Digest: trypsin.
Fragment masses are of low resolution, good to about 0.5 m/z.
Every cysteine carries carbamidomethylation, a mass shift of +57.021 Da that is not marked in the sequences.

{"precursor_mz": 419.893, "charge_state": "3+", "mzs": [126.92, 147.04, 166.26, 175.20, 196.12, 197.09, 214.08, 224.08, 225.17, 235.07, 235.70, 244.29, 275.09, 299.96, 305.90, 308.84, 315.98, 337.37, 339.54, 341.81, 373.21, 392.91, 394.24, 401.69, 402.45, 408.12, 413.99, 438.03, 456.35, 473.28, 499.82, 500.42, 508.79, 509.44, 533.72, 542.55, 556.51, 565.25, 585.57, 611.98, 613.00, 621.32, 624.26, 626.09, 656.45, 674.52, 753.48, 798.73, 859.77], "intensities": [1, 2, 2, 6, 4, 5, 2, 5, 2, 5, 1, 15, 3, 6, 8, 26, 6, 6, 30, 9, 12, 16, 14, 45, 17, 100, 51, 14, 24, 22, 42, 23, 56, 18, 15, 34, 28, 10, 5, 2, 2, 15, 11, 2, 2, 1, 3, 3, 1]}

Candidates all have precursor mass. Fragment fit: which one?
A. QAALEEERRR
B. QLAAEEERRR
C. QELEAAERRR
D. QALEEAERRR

QLAAEEERRR, choice B. The matched b and y ions number 8 for A, 10 for B, 7 for C and 7 for D.

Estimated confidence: secure
Fragment matches:
508.79  y8++
413.99  precursor-H2O+++
499.82  y8-H2O++
542.55  b9++
339.54  y8+++
556.51  y9-H2O++
308.84  y4++
473.28  y7++
244.29  y3++
533.72  b9-NH3++ or b9-H2O++
438.03  y6++
373.21  y5++
624.26  b6-H2O+
565.25  y9++
315.98  y7+++
175.20  y1+
224.08  b2-H2O+
753.48  b7-H2O+
166.26  y2++